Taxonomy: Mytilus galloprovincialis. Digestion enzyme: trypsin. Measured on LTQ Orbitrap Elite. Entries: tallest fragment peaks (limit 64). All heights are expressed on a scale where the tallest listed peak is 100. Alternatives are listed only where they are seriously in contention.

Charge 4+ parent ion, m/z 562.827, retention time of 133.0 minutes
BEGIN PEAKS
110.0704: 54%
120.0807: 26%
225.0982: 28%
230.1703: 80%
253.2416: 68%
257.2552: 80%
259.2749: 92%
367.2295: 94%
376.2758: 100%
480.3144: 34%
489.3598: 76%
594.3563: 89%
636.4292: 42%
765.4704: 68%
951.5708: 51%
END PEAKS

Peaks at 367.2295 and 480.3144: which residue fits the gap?
A gap of 113.0849 fits leucine or isoleucine (L/I), residue mass 113.0841.

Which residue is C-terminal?
The residue is lysine (K).

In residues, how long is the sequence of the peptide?
15 residues.

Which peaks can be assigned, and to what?
376.2758 is y1 +K(tmt), 489.3598 is y2 +L, 636.4292 is y3 +F, 765.4704 is y4 +E, 951.5708 is y6 +SV, 367.2295 is b1 +(tmt)-H, 480.3144 is b2 +L, 594.3563 is b3 +N, 225.0982 is HS internal, 110.0704 is imm(H), 120.0807 is imm(F), 230.1703 is cleaved tag

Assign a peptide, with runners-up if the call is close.
(tmt)-HLNLQPIDHSVEFLK(tmt) (99%)

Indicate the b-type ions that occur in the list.
b1, b2 and b3.